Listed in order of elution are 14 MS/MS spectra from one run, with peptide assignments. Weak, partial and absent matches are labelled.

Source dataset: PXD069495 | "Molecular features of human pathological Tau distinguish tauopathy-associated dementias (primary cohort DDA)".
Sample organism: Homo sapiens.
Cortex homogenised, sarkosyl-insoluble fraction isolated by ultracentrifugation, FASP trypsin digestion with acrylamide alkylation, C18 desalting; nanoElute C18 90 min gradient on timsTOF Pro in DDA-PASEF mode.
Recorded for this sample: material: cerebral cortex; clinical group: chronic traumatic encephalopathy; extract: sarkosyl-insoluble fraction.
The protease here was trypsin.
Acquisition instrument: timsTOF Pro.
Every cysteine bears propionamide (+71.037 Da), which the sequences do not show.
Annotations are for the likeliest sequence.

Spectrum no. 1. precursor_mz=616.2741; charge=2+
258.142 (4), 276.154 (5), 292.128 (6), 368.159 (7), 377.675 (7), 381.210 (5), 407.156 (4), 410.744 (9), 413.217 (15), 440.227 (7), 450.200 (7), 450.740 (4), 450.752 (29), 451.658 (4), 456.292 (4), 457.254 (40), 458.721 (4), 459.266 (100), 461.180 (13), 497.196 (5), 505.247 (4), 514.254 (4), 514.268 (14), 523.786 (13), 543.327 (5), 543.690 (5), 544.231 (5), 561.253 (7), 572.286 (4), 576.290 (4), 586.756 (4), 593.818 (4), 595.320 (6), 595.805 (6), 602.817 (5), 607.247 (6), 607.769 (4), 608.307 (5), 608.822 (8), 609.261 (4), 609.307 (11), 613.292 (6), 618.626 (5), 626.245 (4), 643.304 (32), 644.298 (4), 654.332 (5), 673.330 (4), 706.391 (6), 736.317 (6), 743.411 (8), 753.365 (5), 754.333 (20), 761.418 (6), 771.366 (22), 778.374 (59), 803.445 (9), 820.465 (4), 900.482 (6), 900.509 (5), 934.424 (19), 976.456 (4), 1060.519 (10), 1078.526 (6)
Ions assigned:
y2 +EK 276.154
y3 +H 413.217
y4 +T 514.268
y5 +E 643.304
y6 +Q 771.366
y7 +Y 934.424
b3 +(pyro)-EWY 461.180
y2-H2O 258.142
y6-H2O 753.365
y6-NH3 754.333
y6-NH3^2 377.675
precursor-NH3^2 607.769
int. ETH 368.159
int. ETHE 497.196
int. WYQE 607.247
Assignment: (pyro)-EWYQETHEK (70%); or something unlisted (30%)

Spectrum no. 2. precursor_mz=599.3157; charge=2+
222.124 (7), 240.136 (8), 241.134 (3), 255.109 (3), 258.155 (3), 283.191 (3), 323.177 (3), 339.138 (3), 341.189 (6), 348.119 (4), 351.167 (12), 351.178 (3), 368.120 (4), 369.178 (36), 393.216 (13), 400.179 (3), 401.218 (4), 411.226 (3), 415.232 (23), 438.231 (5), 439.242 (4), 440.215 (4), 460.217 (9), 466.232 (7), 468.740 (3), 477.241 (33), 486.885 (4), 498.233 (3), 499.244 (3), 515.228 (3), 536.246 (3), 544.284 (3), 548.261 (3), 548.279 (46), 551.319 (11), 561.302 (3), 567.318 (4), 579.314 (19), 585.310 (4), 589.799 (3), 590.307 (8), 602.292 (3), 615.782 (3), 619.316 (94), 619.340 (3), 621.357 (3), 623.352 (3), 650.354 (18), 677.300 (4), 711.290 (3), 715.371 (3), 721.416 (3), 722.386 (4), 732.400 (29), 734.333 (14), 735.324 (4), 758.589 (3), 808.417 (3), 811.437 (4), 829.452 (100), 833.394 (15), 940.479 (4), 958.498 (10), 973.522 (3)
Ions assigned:
y4 477.241
y5 +A 548.279
y6 +A 619.316
y7 +I 732.400
y8 +P 829.452
y8^2 415.232
y9 +E 958.498
b2 +(pyro)-EK 240.136
b3 +E 369.178
b4 +P 466.232
b5 +I 579.314
b6 +A 650.354
b8 +AS 808.417
y4-NH3 460.217
y6-NH3 602.292
y7-NH3 715.371
y8-H2O 811.437
y9-H2O 940.479
b2-H2O 222.124
b3-H2O 351.167
b5-H2O 561.302
a5 551.319
precursor-H2O^2 590.307
int. EPIA 411.226
Assignment: (pyro)-EKEPIAASTNR (75%); or something unlisted (25%)

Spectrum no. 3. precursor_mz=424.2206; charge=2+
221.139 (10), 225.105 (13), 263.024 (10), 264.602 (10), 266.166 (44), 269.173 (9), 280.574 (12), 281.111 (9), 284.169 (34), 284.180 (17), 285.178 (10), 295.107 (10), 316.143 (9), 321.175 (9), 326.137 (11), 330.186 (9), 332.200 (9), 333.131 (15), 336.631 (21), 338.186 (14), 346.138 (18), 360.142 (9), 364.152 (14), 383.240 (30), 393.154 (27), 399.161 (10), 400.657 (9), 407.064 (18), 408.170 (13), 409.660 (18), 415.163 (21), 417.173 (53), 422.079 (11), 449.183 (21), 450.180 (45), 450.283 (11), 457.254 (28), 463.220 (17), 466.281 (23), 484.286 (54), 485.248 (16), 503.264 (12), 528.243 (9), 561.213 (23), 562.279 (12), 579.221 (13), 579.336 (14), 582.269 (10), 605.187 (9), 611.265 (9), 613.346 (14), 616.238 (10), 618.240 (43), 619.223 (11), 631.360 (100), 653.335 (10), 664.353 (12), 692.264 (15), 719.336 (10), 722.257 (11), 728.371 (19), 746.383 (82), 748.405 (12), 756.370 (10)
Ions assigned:
y2 +HK 284.169
y3 +V 383.240
y4 +T 484.286
y5 +F 631.360
y6 +D 746.383
b3 +TDF 364.152
y4-H2O 466.281
y5-H2O 613.346
y6-H2O 728.371
b3-H2O 346.138
int. DFTV 463.220
int. FTVH 485.248
Assignment: TDFTVHK (98%)
PTMs: none | Molecular formula: C38H58N10O12 | Matched intensity: 35% | Backbone bonds with an ion: 5 of 6 | Protein match: Spectrin alpha chain, non-erythrocytic 1 (SPTAN1, Q13813) | Location: 1917-1923 | Order not shown by the fragments: H6-K7

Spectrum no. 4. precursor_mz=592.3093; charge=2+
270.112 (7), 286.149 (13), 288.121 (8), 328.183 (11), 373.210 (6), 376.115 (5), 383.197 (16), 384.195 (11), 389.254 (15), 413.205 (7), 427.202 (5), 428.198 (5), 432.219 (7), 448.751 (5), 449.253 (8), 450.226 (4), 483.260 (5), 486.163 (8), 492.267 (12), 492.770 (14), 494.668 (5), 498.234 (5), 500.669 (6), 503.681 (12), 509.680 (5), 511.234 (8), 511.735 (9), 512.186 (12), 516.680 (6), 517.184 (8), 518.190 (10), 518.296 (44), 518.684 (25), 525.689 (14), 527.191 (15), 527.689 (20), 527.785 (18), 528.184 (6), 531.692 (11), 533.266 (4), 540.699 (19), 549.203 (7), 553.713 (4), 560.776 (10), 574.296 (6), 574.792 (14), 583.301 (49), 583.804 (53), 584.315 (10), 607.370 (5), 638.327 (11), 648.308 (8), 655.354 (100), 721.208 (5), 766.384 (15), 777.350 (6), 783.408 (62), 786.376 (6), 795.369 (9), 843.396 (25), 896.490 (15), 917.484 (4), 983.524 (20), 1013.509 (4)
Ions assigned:
y3 +ITR 389.254
y4 +E 518.296
y5 +H 655.354
y5^2 328.183
y6 +Q 783.408
y7 +L 896.490
y7^2 448.751
y8 +S 983.524
y8^2 492.267
y9^2 +A 527.785
b3 +EAS 288.121
b7 795.369
y5-NH3 638.327
y6-NH3 766.384
y8-H2O^2 483.260
b3-H2O 270.112
b4-H2O 383.197
b6-H2O 648.308
b7-H2O 777.350
precursor-H2O^2 583.301
precursor-NH3^2 583.804
y8^2+i 492.770
Assignment: EASLQHEITR (99%)
PTMs: none | Molecular formula: C49H82N16O18 | Matched intensity: 57% | Backbone bonds with an ion: 7 of 9 | Protein match: Unconventional myosin-Va (MYO5A, Q9Y4I1) | Location: 1398-1407 | Order not shown by the fragments: I8-R10

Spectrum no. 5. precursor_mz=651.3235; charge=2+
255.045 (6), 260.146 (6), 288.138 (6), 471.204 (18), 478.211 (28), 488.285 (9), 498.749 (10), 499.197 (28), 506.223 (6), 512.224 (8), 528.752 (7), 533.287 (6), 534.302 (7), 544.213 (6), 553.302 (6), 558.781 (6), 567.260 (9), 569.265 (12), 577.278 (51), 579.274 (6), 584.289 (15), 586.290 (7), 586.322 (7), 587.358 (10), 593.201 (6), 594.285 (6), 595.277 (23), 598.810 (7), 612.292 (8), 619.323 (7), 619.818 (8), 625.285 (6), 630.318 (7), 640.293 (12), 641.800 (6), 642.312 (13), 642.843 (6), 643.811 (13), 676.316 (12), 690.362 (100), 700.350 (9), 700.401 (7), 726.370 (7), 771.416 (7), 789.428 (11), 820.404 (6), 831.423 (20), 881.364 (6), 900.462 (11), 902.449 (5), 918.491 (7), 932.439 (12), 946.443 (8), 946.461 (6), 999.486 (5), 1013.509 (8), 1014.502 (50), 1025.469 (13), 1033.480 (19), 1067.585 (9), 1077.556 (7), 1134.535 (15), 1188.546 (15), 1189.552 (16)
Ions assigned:
y3 +CER 478.211
y4 +V 577.278
y5 +L 690.362
y6 +V 789.428
y7 +Q(-nh3) 900.462
y8 +N 1014.502
y9 +C 1188.546
b2 +IC 288.138
b5 +NQ(-nh3)V 612.292
y6-H2O 771.416
y8-H2O^2 498.749
a2 260.146
a5 584.289
precursor-H2O^2 642.312
int. CNQ(-nh3)V 499.197
y9+i 1189.552
Assignment: ICNQ(-nh3)VLVCER (40%); or ICN(-nh3)QVLVCER (35%); or something unlisted (25%)
Too few site-determining ions to place the modification firmly.

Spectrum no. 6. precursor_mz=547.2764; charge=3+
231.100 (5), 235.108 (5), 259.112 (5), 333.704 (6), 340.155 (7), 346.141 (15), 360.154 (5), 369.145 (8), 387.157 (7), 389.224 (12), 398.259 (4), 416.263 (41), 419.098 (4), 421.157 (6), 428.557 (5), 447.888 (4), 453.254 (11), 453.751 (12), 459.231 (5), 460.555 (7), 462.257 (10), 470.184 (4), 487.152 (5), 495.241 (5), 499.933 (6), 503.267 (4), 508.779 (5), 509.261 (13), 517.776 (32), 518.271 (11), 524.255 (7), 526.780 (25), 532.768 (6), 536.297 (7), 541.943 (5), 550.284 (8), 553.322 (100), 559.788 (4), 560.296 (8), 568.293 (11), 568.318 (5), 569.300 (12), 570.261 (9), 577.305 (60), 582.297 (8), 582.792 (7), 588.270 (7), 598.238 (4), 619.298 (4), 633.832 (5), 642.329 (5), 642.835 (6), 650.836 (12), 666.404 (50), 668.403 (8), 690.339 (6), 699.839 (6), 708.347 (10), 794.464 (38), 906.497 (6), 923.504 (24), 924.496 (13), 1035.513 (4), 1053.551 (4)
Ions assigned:
y3 +QIR 416.263
y4 +H 553.322
y5 +I 666.404
y5^2 333.704
y6 +Q 794.464
y7 +E 923.504
y7^2 462.257
y8^2 +E 526.780
y9^2 +T 577.305
y10^2 +F 650.836
y11^2 +D 708.347
b3 +(pyro)-ELD 340.155
b5 +FT 588.270
y4-NH3 536.297
y6-NH3^2 389.224
y7-H2O^2 453.254
y7-NH3^2 453.751
y8-NH3 1035.513
y8-H2O^2 517.776
y8-NH3^2 518.271
y9-H2O^2 568.293
y10-NH3^2 642.329
y11-NH3^2 699.839
b5-H2O 570.261
int. TE 231.100
y10-NH3^2+i 642.835
Assignment: (pyro)-ELDFTEEQIHQIR (75%); or something unlisted (25%)

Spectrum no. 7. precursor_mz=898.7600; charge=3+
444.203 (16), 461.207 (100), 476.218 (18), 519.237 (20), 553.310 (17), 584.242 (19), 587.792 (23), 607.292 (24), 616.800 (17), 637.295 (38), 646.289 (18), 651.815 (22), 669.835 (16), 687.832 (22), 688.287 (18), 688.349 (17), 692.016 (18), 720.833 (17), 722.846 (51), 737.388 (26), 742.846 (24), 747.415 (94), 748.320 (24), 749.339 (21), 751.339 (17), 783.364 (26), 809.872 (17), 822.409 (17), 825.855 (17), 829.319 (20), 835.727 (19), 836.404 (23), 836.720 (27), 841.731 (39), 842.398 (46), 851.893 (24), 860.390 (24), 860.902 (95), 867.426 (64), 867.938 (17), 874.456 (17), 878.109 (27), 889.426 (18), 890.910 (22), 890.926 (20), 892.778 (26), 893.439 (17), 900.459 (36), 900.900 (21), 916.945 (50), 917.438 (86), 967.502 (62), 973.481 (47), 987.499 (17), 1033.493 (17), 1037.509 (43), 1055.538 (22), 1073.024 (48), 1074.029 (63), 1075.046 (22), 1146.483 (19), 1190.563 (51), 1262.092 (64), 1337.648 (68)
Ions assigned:
y7 737.388
y8 +H 874.456
y11^2 +GNE 587.792
y12^2 +Q 651.815
y14^2 +AA 722.846
y15^2 +C 809.872
y16^2 +T 860.390
y17^2 +L 916.945
y18^2 +L 973.481
y19^2 +Q 1037.509
y20^2 +A 1073.024
y24^2 1262.092
y24^3 841.731
b8 748.320
y16-NH3^2 851.893
Assignment: AVGSSM(ox)AQLLTCAAQGNEHYTGVAAR as its M+1 isotope (90%)
PTMs: oxidation on M6 | Molecular formula: C111H181N35O39S2 | Matched intensity: 25% | Backbone bonds with an ion: 12 of 25 | Protein match: Talin-2 (TLN2, Q9Y4G6) | Location: 1099-1124 | Order not shown by the fragments: A1-V2, G3-M6, G16-E18, Y20-R26

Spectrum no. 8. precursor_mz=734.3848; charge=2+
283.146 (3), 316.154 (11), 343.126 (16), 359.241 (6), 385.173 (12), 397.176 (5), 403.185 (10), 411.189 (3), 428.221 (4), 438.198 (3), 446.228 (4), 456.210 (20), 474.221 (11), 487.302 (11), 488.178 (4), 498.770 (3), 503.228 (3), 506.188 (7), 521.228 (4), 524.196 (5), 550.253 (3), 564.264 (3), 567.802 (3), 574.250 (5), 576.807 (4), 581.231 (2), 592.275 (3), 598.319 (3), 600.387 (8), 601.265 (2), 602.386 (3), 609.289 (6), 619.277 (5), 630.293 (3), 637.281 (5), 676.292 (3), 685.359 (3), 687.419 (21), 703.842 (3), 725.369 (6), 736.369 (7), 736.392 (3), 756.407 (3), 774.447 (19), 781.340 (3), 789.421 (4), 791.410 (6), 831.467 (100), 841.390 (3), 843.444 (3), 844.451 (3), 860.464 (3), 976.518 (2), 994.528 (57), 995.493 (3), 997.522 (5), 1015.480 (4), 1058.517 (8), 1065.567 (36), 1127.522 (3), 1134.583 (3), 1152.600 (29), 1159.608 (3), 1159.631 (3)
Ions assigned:
y3 +ALR 359.241
y4 +Q 487.302
y5 +I 600.387
y6 +S 687.419
y7 +S 774.447
y8 +G 831.467
y9 +Y 994.528
y10 +A 1065.567
y11 +S 1152.600
y11^2 576.807
b3 +SDL 316.154
b4 +S 403.185
b5 +A 474.221
b6 +Y 637.281
b8 +GS 781.340
y9-H2O 976.518
y11-H2O 1134.583
y11-H2O^2 567.802
b4-H2O 385.173
b5-H2O 456.210
b6-H2O 619.277
b7-H2O 676.292
a5 446.228
a6 609.289
precursor-H2O^2 725.369
Assignment: SDLSAYGSSIQALR (99%)
PTMs: none | Molecular formula: C62H102N18O23 | Matched intensity: 72% | Backbone bonds with an ion: 9 of 13 | Protein match: Spectrin alpha chain, non-erythrocytic 1 (SPTAN1, Q13813) | Location: 937-950 | Order not shown by the fragments: S1-L3, A12-R14

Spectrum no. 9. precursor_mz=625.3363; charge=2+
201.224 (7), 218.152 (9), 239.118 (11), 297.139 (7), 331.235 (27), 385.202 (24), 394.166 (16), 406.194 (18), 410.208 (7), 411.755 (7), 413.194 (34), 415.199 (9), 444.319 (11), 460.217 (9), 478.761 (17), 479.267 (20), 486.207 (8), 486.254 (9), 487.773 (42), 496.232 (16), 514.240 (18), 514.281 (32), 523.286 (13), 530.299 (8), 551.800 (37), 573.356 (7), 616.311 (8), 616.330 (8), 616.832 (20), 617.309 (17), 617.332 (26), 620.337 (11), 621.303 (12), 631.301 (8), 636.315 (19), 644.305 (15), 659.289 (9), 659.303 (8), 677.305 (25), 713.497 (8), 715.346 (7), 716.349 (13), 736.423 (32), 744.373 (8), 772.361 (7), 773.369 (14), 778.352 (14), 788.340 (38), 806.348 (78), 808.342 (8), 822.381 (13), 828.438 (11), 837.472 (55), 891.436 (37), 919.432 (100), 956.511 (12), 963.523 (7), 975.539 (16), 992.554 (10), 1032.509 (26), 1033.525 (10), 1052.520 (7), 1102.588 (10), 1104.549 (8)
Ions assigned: nothing assigned
Assignment: unknown

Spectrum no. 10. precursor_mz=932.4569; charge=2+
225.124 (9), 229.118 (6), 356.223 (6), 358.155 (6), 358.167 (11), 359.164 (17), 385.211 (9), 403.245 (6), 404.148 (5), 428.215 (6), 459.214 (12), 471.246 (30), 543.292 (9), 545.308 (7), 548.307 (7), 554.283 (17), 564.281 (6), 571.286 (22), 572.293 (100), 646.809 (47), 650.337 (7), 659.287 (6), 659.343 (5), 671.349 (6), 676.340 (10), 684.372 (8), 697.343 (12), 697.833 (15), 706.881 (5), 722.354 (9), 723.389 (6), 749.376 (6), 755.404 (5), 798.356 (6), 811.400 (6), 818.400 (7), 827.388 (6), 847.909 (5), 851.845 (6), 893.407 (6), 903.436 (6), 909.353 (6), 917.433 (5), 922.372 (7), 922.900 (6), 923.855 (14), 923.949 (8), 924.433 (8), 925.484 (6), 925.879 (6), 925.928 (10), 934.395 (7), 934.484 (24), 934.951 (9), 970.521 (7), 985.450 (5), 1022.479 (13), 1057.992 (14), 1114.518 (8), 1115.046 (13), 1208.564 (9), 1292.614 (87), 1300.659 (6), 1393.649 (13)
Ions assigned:
y6 548.307
y7 +C 722.354
y13 1292.614
y13^2 646.809
y14 +T 1393.649
y14^2 697.343
y16^2 +EL 818.400
b2 +DL 229.118
b3 +E 358.155
b4 +L 471.246
b5 +T 572.293
b5-H2O 554.283
precursor-NH3^2 923.949
Assignment: DLELTPN(deam)SGTLCGSLSGK (75%); or something unlisted (25%)

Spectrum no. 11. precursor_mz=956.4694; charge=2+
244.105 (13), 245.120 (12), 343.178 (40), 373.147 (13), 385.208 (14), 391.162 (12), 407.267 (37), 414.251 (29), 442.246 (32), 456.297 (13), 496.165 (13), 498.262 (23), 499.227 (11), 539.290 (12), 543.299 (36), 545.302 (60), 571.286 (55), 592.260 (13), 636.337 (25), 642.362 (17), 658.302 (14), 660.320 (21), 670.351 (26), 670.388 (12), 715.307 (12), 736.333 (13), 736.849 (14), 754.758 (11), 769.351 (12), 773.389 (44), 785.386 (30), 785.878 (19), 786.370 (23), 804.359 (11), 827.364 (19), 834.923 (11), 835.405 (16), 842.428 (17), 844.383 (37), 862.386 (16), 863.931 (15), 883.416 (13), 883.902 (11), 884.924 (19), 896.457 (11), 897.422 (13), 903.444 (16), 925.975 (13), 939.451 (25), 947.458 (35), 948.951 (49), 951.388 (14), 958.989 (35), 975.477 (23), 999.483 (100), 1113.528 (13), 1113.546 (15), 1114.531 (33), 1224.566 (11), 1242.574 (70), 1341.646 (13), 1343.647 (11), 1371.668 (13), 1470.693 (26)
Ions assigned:
y3 +FLK 407.267
y5 +ND 636.337
y6 +H 773.389
y8 +PE 999.483
y9 +N 1113.528
y10 +E 1242.574
y11 +V 1341.646
y12 +E 1470.693
y13^2 +V 785.386
y14^2 +V 834.923
b2 +WG 244.105
b3 +V 343.178
b4 +V 442.246
b5 +E 571.286
b6 +V 670.351
b15^2 883.416
y10-H2O 1224.566
a4 414.251
a6 642.362
precursor-H2O^2 947.458
int. GVVE 385.208
Assignment: WGVVEVENPEHNDFLK (99%)
PTMs: none | Molecular formula: C87H126N22O27 | Matched intensity: 45% | Backbone bonds with an ion: 11 of 15 | Protein match: Septin-2 (SEPTIN2, Q15019) | Location: 260-275 | Order not shown by the fragments: W1-G2, P9-E10, N12-D13, F14-L15

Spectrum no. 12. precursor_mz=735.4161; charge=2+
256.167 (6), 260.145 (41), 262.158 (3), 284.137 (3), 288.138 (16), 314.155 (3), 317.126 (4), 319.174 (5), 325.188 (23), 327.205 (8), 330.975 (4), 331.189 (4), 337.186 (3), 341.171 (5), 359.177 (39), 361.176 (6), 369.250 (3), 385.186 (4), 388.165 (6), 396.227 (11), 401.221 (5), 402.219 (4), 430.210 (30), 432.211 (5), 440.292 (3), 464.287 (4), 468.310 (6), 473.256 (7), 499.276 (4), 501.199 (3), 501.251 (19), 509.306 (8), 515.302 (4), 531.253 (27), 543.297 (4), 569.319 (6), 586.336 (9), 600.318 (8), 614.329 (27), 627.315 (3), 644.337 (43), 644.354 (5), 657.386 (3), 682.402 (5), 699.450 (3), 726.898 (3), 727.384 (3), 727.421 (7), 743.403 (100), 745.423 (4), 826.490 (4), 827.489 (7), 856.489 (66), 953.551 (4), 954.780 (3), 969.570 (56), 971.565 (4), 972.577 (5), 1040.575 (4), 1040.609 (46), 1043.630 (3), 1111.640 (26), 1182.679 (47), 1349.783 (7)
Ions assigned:
y3 +SGR 319.174
y5 +T(-h2o)E 531.253
y6 +L 644.337
y7 +V 743.403
y8 +I 856.489
y9 +L 969.570
y10 +A 1040.609
y11 +A 1111.640
y12 +A 1182.679
b2 +CL 288.138
b3 +A 359.177
b4 +A 430.210
b5 +A 501.251
b6 +L 614.329
b7 +I 727.421
b8 +V 826.490
y6-NH3 627.315
a2 260.145
a4 402.219
a5 473.256
a6 586.336
precursor-NH3^2 726.898
int. LAA 256.167
int. LAAA 327.205
int. AALI 369.250
Assignment: CLAAALIVLT(-h2o)ESGR (80%); or CLAAALIVLTE(-h2o)SGR (10%); or something unlisted (10%)
Too few site-determining ions to place the modification firmly.
Protein match: Isoform M1 of Pyruvate kinase PKM (PKM, P14618-2) | Location: 423-436

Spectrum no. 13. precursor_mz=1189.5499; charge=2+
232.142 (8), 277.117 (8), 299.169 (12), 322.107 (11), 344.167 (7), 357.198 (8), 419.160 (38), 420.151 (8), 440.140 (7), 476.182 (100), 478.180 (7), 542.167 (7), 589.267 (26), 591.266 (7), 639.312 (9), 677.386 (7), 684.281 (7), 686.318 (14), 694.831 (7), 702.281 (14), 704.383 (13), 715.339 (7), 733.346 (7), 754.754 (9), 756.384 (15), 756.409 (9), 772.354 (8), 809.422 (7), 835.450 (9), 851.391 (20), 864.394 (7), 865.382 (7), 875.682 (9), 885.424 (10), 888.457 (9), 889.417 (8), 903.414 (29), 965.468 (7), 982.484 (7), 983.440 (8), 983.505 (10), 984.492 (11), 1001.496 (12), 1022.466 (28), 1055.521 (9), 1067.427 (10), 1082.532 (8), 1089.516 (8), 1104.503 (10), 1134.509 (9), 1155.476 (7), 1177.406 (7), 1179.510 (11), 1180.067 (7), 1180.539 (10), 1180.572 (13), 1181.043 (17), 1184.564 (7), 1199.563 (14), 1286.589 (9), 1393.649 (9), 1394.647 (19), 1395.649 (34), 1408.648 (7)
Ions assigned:
y2 +CE 322.107
y3 +P 419.160
y4 +G 476.182
y5 +I 589.267
y7 +FQ 864.394
y9 +WE 1179.510
b8 756.384
b9 +M(ox) 903.414
b12 +PAQ 1199.563
b7-H2O 639.312
b9-H2O 885.424
b10-H2O 982.484
b10-NH3 983.440
precursor-H2O^2 1180.539
precursor-NH3^2 1181.043
int. VM(ox)P 344.167
Assignment: IAGTNAEVM(ox)PAQWEFQIGPCE (90%)
PTMs: oxidation on M9 | Molecular formula: C104H156N26O34S2 | Matched intensity: 40% | Backbone bonds with an ion: 8 of 20 | Protein match: Glutamine synthetase (GLUL, P15104) | Location: 190-210 | Order not shown by the fragments: I1-V8, P10-Q12, W13-E14, F15-Q16, C20-E21

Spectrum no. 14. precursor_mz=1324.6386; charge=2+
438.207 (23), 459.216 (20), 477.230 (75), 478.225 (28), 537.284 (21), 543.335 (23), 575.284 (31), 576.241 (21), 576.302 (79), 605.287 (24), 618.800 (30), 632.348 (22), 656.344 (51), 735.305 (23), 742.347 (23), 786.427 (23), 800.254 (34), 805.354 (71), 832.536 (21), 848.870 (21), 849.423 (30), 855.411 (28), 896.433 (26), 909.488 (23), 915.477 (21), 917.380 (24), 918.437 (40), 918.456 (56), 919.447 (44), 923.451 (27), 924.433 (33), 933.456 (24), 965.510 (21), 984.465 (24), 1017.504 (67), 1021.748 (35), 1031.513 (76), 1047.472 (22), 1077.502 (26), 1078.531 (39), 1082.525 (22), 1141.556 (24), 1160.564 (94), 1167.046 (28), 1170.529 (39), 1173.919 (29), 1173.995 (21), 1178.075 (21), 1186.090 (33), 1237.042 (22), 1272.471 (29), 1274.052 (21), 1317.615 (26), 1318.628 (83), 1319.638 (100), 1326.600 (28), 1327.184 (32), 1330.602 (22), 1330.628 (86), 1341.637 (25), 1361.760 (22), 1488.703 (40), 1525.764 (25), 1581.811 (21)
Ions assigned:
y5 477.230
y6 +V 576.302
y8 +CV 849.423
y10 +PA 1017.504
y13 +PDT 1330.628
y15 +GT 1488.703
b8 805.354
b9 +L 918.437
b10 +L 1031.513
b11 +E 1160.564
b13 +GT 1318.628
y5-H2O 459.216
b9+i 919.447
b13+i 1319.638
Assignment: MGVEAVM(ox)ALLEGTPDTPACVVSLSGN (85%); or M(ox)GVEAVMALLEGTPDTPACVVSLSGN (5%)
Too few site-determining ions to place the modification firmly.
PTMs: oxidation on M7 | Molecular formula: C111H186N28O40S3 | Matched intensity: 40% | Backbone bonds with an ion: 9 of 25 | Protein match: ATP-dependent 6-phosphofructokinase, muscle type (PFKM, P08237) | Location: 316-341 | Order not shown by the fragments: M1-A8, G12-T13, P14-T16, P17-A18, C19-V20, S22-N26